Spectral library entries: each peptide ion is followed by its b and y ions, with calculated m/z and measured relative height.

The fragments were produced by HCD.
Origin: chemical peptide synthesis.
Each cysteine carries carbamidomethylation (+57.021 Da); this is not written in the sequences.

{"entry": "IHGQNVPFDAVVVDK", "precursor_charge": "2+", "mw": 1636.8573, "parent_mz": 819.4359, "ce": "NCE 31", "masses": [147.1128, 251.1503, 262.1397, 308.1717, 361.2082, 373.7008, 436.2303, 460.2766, 495.2687, 504.7485, 540.2671, 550.2732, 559.3450, 589.8013, 630.3821, 639.3355, 649.3416, 745.4091, 746.3944, 762.8939, 892.4775, 893.4628, 989.5302, 1008.4897, 1079.5269, 1088.5986, 1178.5953, 1202.6416, 1277.6637, 1330.7002, 1376.7321, 1387.7216, 1491.7590], "heights": [19, 100, 38, 23, 34, 1, 11, 32, 1, 8, 20, 17, 8, 5, 16, 2, 76, 7, 4, 38, 2, 3, 73, 5, 16, 7, 16, 10, 9, 4, 3, 39, 2], "assignment": ["y1", "b2", "y2", "b3", "y3", "b7^2", "b4", "y4", "y9^2", "b9^2", "b10^2", "b5", "y5", "b11^2", "y6", "b12^2", "b6", "y7", "b7", "y14^2", "y8", "b8", "y9", "b9", "b10", "y10", "b11", "y11", "b12", "y12", "b13", "y13", "b14"]}

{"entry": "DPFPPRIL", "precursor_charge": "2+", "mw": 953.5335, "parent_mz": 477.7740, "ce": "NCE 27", "masses": [132.1019, 213.0870, 298.2000, 360.1554, 371.7342, 401.2871, 420.2605, 457.2082, 498.3398, 595.3926, 742.4610], "heights": [6, 23, 20, 11, 4, 2, 3, 2, 19, 100, 20], "assignment": ["y1", "b2", "y5^2", "b3", "y6^2", "y3", "y7^2", "b4", "y4", "y5", "y6"]}

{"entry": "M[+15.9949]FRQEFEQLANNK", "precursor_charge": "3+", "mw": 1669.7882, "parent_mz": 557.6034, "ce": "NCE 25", "masses": [147.1128, 261.1557, 280.1635, 290.1390, 295.1111, 344.1928, 354.6603, 375.1987, 408.7141, 428.1945, 446.2358, 451.2122, 482.2484, 492.7158, 556.7451, 559.3198, 579.2708, 613.2872, 648.8057, 687.3784, 688.8495, 708.3134, 762.3837, 816.4210, 855.3818, 963.4894, 984.4244, 1092.5320, 1112.4829], "heights": [8, 12, 6, 5, 3, 6, 32, 24, 2, 24, 100, 4, 4, 43, 53, 89, 6, 13, 2, 57, 9, 53, 5, 35, 36, 7, 29, 1, 16], "assignment": ["y1", "y2", "y5^2", "b4^2", "b2", "y6^2", "b5^2", "y3", "y7^2", "b6^2", "y4", "b3", "y8^2", "b7^2", "b8^2", "y5", "b4", "b9^2", "b10^2", "y6", "y11^2", "b5", "y12^2", "y7", "b6", "y8", "b7", "y9", "b8"]}

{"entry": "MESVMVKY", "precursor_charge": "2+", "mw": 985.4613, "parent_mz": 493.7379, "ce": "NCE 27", "masses": [182.0812, 261.0904, 310.1761, 348.1224, 409.2445, 447.1908, 540.2850, 578.2313, 639.3535, 677.2997, 726.3855, 855.4280], "heights": [26, 61, 44, 14, 15, 9, 25, 5, 11, 3, 100, 49], "assignment": ["y1", "b2", "y2", "b3", "y3", "b4", "y4", "b5", "y5", "b6", "y6", "y7"]}

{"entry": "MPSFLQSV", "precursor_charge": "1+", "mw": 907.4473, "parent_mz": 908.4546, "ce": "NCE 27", "masses": [229.1005, 316.1326, 333.1768, 463.2010, 576.2850, 704.3436, 777.4141, 791.3756], "heights": [27, 20, 30, 45, 100, 94, 34, 38], "assignment": ["b2", "b3", "y3", "b4", "b5", "b6", "y7", "b7"]}

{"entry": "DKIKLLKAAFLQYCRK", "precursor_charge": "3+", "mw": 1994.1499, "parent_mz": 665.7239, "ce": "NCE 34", "masses": [147.1128, 244.1292, 303.2139, 357.2133, 434.2289, 455.8078, 463.2446, 485.3082, 491.3264, 507.7631, 578.8002, 598.3923, 626.3079, 642.8477, 699.3897, 711.4763, 754.3665, 755.9318, 819.9792, 867.4506, 876.5213, 1014.5189, 1085.5560, 1156.5931, 1284.6881], "heights": [92, 80, 8, 61, 15, 9, 19, 9, 15, 8, 11, 14, 74, 35, 25, 18, 100, 45, 66, 67, 41, 54, 37, 49, 18], "assignment": ["y1", "b2", "y2", "b3", "y6^2", "b8^2", "y3", "b4", "b9^2", "y7^2", "y9^2", "b5", "y4", "y10^2", "y11^2", "b6", "y5", "y12^2", "y13^2", "y6", "y14^2", "y7", "y8", "y9", "y10"]}

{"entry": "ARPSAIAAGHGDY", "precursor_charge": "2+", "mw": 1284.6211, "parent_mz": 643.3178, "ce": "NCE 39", "masses": [182.0812, 228.1455, 297.1081, 298.6794, 334.1979, 369.7165, 466.7567, 483.2674, 491.1885, 495.2674, 548.2100, 552.7809, 596.3515, 619.2471, 667.3886, 690.2842, 738.4257, 795.4471, 803.3682, 932.5061, 1058.4901], "heights": [12, 17, 2, 1, 4, 3, 9, 11, 13, 9, 5, 16, 15, 3, 21, 2, 18, 100, 1, 2, 2], "assignment": ["y1", "b2", "y2", "b6^2", "b7^2", "b8^2", "b10^2", "b5", "y4", "b11^2", "y5", "b12^2", "b6", "y6", "b7", "y7", "b8", "b9", "y8", "b10", "y11"]}